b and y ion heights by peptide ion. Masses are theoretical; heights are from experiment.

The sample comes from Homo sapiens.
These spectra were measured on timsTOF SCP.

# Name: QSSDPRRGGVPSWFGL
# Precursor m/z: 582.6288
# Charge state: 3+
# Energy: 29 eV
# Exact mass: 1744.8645
  336.192: 793 <y3>
  418.157: 239 <b4>
  442.720: 489 <b8++>
  520.765: 1000 <b10++>
  569.292: 511 <b11++>
  612.808: 783 <b12++>
  664.865: 815 <y12++>
  705.847: 793 <b13++>
  706.356: 739 <y6>
  765.894: 707 <y14++>
  779.381: 315 <b14++>
  807.892: 620 <b15++>
  809.410: 457 <y15++>
  1328.722: 98 <y12>

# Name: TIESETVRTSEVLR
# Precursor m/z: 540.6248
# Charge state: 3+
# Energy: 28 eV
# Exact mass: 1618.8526
  344.182: 643 <b3>
  387.271: 1000 <y3>
  516.314: 250 <y4>
  603.346: 929 <y5>
  638.846: 631 <y11++>
  661.304: 107 <b6>
  703.368: 774 <y12++>
  704.394: 500 <y6>

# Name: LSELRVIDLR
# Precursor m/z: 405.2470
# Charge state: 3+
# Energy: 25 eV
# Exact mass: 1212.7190
  288.203: 1000 <y2>
  403.230: 211 <y3>
  442.787: 320 <y7++>
  507.309: 381 <y8++>
  516.314: 93 <y4>
  550.825: 336 <y9++>
  615.382: 45 <y5>

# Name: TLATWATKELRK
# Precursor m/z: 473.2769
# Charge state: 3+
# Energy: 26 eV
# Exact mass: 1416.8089
  215.139: 101 <b2>
  286.176: 60 <b3>
  303.214: 59 <y2>
  337.221: 158 <y5++>
  387.745: 67 <y6++>
  416.298: 102 <y3>
  423.264: 179 <y7++>
  516.303: 389 <y8++>
  545.341: 236 <y4>
  558.308: 156 <b10++>
  566.827: 133 <y9++>
  602.346: 1000 <y10++>
  658.888: 130 <y11++>
  673.436: 504 <y5>
  774.483: 98 <y6>
  845.520: 187 <y7>
  1031.600: 81 <y8>

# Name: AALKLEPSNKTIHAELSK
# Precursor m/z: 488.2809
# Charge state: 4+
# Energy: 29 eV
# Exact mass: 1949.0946
  234.145: 907 <y2>
  347.229: 546 <y3>
  384.261: 663 <b4>
  399.229: 1000 <y7++>
  449.753: 674 <y8++>
  476.271: 488 <y4>
  497.345: 523 <b5>
  513.801: 140 <y9++>
  547.309: 256 <y5>
  570.822: 756 <y10++>
  614.338: 756 <y11++>
  626.387: 360 <b6>
  662.865: 896 <y12++>
  684.367: 558 <y6>
  797.452: 616 <y7>
  898.499: 884 <y8>
  1140.637: 256 <y10>

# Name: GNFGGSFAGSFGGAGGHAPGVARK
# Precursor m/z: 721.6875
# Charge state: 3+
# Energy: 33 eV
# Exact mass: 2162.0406
  303.214: 342 <y2>
  314.200: 263 <y6++>
  319.140: 405 <b3>
  374.251: 332 <y3>
  376.162: 279 <b4>
  433.183: 442 <b5>
  446.759: 316 <y9++>
  473.319: 374 <y4>
  475.270: 300 <y10++>
  510.789: 295 <y11++>
  520.215: 137 <b6>
  530.341: 200 <y5>
  567.810: 1000 <y13++>
  627.394: 821 <y6>
  641.344: 568 <y14++>
  667.283: 332 <b7>
  684.860: 853 <y15++>
  698.431: 311 <y7>
  713.371: 626 <y16++>
  733.316: 442 <b17++>
  738.321: 263 <b8>
  748.889: 631 <y17++>
  795.342: 105 <b9>
  817.361: 126 <b19++>
  822.424: 631 <y18++>
  835.490: 153 <y8>
  865.940: 216 <y19++>
  892.511: 384 <y9>
  894.450: 242 <y20++>
  922.961: 684 <y21++>
  949.533: 226 <y10>
  1020.570: 47 <y11>
  1077.591: 295 <y12>
  1134.613: 326 <y13>
  1281.681: 111 <y14>

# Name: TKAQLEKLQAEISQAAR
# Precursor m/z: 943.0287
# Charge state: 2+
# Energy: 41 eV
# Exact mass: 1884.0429
  230.150: 786 <b2>
  429.246: 786 <b4>
  532.284: 1000 <y5>
  542.330: 143 <b5>
  645.368: 571 <y6>
  671.372: 771 <b6>
  774.410: 386 <y7>
  799.467: 671 <b7>
  845.448: 286 <y8>
  912.551: 872 <b8>
  973.506: 129 <y9>
  1214.685: 471 <y11>

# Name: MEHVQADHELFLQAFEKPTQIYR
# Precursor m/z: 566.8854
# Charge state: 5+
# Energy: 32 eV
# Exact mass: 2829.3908
  338.182: 509 <y2>
  398.149: 727 <b3>
  406.174: 594 <b7++>
  451.266: 877 <y3>
  453.264: 255 <y7++>
  474.703: 821 <b8++>
  497.218: 85 <b4>
  539.225: 1000 <b9++>
  579.325: 236 <y4>
  591.319: 745 <y9++>
  595.767: 783 <b10++>
  625.276: 462 <b5>
  626.838: 632 <y10++>
  669.301: 660 <b11++>
  680.373: 585 <y5>
  696.313: 576 <b6>
  777.425: 868 <y6>
  811.340: 642 <b7>
  905.520: 264 <y7>
  948.399: 434 <b8>
  1034.563: 566 <y8>
  1077.442: 415 <b9>
  1181.631: 85 <y9>
  1190.573: 94 <b20++>

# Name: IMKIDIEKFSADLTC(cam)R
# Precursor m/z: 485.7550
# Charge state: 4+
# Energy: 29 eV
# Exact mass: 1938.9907
  168.078: 112 <y2++>
  335.150: 888 <y2>
  373.227: 325 <b3>
  436.197: 1000 <y3>
  486.283: 925 <b8++>
  486.311: 725 <b4>
  549.274: 800 <y9++>
  549.281: 800 <y4>
  601.338: 525 <b5>
  613.795: 700 <y10++>
  664.308: 737 <y5>
  735.345: 913 <y6>
  822.377: 275 <y7>
  969.446: 488 <y8>